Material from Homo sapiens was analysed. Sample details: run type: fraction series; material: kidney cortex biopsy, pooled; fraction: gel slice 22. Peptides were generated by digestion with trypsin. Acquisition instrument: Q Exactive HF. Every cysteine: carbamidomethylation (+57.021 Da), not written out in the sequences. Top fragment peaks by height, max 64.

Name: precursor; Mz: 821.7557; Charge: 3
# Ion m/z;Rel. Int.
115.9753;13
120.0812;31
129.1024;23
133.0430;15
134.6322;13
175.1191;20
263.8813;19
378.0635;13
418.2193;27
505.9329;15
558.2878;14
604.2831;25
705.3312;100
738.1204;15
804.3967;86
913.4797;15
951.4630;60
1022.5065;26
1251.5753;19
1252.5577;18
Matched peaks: y1 +R 175.1191, y3 +WG 418.2193, y5 +GE 604.2831, y6 +T 705.3312, y7 +V 804.3967, y8 +F 951.4630, y9 +A 1022.5065, y11 +ND 1251.5753, b9 913.4797, imm. F 120.0812, imm. C(cam) 133.0430
Peptide: AKGVQVVACLSVNDAFVTGEWGR
Conf.: 90%
Modifications: only the fixed ones | Monoisotopic mass: 2462.2376 Da | From protein: Peroxiredoxin-5, mitochondrial (PRDX5, P30044) | Organism: Homo sapiens | Residues whose order the peaks leave open: A1-C9, L10-V12, N13-D14, G19-E20, W21-G22